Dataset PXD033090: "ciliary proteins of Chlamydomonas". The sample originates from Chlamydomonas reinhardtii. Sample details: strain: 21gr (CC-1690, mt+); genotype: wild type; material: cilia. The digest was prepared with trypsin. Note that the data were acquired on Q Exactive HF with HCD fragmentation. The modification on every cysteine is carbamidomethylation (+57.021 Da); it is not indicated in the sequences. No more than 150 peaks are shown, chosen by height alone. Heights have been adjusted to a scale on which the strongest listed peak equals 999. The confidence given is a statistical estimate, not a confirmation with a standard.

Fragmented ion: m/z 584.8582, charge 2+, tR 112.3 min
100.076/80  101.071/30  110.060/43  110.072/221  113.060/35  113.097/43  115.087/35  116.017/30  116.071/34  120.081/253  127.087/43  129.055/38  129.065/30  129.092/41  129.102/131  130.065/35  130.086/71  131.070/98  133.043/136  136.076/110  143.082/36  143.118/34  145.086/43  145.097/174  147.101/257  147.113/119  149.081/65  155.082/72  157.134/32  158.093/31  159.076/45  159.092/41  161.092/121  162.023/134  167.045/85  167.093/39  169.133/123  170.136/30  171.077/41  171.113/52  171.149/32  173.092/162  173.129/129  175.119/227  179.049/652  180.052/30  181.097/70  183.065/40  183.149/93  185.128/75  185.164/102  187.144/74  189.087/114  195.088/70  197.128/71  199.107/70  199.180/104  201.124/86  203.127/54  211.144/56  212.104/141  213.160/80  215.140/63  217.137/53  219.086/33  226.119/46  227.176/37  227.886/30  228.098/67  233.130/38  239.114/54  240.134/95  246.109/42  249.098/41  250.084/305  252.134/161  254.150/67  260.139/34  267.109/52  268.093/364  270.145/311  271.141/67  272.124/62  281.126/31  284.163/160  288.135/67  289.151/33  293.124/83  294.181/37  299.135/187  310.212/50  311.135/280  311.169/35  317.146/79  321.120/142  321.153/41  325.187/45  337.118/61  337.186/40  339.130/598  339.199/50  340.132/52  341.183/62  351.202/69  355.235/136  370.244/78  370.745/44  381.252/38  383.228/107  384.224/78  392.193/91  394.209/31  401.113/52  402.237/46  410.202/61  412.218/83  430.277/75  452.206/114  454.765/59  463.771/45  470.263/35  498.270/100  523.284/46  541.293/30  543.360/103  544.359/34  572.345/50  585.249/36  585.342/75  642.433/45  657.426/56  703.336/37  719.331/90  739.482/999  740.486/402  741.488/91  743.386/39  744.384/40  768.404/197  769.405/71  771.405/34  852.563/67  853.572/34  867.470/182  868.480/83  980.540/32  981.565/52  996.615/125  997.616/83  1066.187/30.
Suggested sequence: ATGSLPVLAALR
Confidence: confident
Other possibilities: none found
Calculated mass: 1167.6976 Da | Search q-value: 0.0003 | From protein: Flagellar associated protein (CHLRE_14g614850v5, A0A2K3CXH6) | Residues: 264-275 | Protein's organism: Chlamydomonas reinhardtii | Measured neutral mass: 1167.702 Da | Cleavage: one end was not made by the enzyme
Ion assignments: [(175.119, "y1"), (430.277, "y4"), (543.360, "y5"), (642.433, "y6"), (739.482, "y7"), (370.244, "y7²⁺"), (852.563, "y8"), (996.615, "y10"), (173.092, "b2"), (317.146, "b4"), (158.093, "y1-NH3"), (155.082, "b2-H2O"), (212.104, "b3-H2O"), (299.135, "b4-H2O"), (412.218, "b5-H2O"), (145.097, "a2"), (289.151, "a4"), (228.098, "int TGS-H2O"), (246.109, "int TGS"), (310.212, "int LPV"), (355.235, "int VLAA"), (381.252, "int PVLA"), (370.745, "y7²⁺ isotope"), (544.359, "y5 isotope"), (740.486, "y7 isotope"), (741.488, "y7 2nd isotope"), (853.572, "y8 isotope"), (997.616, "y10 isotope")]